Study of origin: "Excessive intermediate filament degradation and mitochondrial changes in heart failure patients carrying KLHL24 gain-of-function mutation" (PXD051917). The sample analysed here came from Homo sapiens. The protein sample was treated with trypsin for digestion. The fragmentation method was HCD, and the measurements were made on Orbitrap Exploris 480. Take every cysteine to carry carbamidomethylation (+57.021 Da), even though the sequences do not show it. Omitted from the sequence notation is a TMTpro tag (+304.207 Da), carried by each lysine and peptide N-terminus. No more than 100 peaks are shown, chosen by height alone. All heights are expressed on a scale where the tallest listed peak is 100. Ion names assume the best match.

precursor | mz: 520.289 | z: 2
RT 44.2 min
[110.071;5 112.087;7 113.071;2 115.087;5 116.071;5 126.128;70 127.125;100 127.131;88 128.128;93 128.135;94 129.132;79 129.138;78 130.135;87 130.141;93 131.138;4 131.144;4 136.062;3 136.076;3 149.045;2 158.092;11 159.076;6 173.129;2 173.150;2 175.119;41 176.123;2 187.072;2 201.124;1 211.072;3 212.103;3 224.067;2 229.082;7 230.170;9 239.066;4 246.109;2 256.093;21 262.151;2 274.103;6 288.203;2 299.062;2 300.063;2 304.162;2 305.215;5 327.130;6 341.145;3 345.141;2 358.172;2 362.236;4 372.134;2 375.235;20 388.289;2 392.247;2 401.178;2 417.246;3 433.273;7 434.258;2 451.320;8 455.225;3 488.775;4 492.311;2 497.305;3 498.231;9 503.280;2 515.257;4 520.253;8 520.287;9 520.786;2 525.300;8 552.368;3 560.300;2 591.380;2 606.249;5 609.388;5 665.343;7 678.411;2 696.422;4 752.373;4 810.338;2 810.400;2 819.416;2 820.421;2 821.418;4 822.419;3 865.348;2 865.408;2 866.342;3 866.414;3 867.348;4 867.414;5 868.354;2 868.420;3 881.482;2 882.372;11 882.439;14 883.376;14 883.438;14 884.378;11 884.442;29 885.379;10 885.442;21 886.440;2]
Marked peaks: 127.125 reporter ion, 128.135 reporter ion, 128.128 reporter ion, 130.141 reporter ion, 127.131 reporter ion, 130.135 reporter ion, 129.132 reporter ion, 129.138 reporter ion, 126.128 reporter ion, 175.119 y1, 256.093 int(TGD-H2O), 375.235 y3, 158.092 y1-NH3, 520.287 precursor++, 665.343 b4, 112.087 Imm-R-NH3, 274.103 int(TGD), 305.215 cleaved tag, 752.373 b5, 131.144 reporter ion, 131.138 reporter ion, 392.247 b1, 520.786 precursor++ 13C, 176.123 y1 13C, 288.203 y2
Candidates:
1. STGDSLR | near certain
Modifications: only the fixed ones
Calculated mass: 1038.5630 Da
Bonds covered: 4 of 6
From protein: Zinc finger protein 143 (ZNF143, P52747)
Location: 96-102
Organism: Homo sapiens
Stretches of unproven order: T2-D4